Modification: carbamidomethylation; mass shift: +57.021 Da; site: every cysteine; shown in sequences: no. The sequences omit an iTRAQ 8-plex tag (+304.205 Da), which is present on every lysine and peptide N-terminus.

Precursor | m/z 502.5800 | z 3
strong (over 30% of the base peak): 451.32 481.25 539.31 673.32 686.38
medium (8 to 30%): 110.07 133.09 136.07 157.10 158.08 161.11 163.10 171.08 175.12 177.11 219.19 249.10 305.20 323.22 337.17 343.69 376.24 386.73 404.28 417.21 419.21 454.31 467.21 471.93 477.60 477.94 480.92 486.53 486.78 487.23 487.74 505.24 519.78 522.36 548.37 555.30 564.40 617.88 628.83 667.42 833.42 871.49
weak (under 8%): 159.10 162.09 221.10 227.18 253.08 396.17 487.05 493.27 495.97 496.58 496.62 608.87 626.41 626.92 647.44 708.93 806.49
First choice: AYFM[+15.9949]PAQSDR
Match confidence: 99%
Modifications: oxidation on M4 | Theoretical neutral mass: 1504.7287 Da | Precursor error: -7.0 ppm | Cleavages seen: 6 of 9 | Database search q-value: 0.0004 | Protein's organism: Phaeodactylum tricornutum | Measured neutral mass: 1504.718 Da | Stretches of unproven order: P5-A6, Q7-D9
Marked peaks:
y6 673.32
p-CH4SO 3+ 481.25
b3 686.38
b2 539.31
y6 2+ 337.17
b4 833.42
b1 376.24
y4-H2O 487.23
y4 505.24
y1 175.12
imm(Y) 136.07
p-H2O 3+ 496.58

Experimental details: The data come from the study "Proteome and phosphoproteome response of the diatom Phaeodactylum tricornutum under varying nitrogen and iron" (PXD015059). The sample was sourced from Phaeodactylum tricornutum. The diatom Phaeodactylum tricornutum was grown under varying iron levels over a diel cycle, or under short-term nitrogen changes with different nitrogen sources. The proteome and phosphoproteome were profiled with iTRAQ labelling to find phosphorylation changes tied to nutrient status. Conditions of this sample: material: cells. The protease here was trypsin. MS/MS acquired on LTQ Orbitrap Velos.